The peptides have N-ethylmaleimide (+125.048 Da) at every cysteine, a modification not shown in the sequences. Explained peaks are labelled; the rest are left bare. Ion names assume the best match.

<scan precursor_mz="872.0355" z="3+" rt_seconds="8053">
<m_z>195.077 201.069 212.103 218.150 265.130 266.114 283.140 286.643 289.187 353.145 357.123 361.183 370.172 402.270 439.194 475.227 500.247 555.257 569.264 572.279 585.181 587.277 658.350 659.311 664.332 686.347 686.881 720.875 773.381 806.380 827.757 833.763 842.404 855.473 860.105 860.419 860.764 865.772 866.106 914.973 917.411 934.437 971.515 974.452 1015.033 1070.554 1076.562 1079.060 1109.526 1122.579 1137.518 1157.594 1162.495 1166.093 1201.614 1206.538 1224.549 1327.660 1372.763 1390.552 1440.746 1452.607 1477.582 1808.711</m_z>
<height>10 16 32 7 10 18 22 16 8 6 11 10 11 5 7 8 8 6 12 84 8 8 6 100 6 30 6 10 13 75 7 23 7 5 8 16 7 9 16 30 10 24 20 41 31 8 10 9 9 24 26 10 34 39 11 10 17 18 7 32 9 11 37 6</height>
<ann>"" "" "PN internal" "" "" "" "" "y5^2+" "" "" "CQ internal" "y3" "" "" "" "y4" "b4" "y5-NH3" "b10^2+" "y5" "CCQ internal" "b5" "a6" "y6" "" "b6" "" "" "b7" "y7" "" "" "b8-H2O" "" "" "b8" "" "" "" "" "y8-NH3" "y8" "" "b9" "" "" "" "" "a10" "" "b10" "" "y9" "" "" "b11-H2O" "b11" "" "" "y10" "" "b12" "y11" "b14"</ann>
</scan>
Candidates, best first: {"LRDDSVSSNYSCCQFSPNGER": 0.99}
Modifications: only the fixed ones | Formula: C107H160N32O41S2 | Calculated mass: 2613.0860 Da | Error: -0.5 ppm | Cleavages seen: 15 of 20 | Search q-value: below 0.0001 | Source protein: Chromosome transmission fidelity 4 (Ctf4, Q494K2) | Neutral mass: 2613.085 Da | Order not shown by the fragments: L1-D4, G19-R21

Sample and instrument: Source organism: Drosophila melanogaster. Sample details: strain: S2R+; material: cells; genotype: control knockdown (lacZ dsRNA). The digestion used trypsin. Recorded with HCD fragmentation (instrument: Q Exactive Plus).